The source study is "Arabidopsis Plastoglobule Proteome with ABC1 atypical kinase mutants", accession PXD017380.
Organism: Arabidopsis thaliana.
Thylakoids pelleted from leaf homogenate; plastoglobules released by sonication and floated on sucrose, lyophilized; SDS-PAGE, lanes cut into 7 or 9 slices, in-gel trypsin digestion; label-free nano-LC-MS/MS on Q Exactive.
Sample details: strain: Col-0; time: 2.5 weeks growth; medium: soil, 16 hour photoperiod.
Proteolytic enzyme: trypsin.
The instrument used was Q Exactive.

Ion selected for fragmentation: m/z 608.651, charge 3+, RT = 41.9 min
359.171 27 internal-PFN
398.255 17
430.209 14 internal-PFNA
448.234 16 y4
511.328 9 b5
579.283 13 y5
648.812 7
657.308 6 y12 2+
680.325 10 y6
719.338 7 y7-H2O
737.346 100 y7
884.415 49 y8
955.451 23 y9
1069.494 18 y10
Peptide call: AQVVIPFNAFGTMAMAR
Posterior probability: 99%
Formula: C82H130N22O21S2; Calculated monoisotopic mass: 1822.9222 Da; Share of listed intensity explained: 92%; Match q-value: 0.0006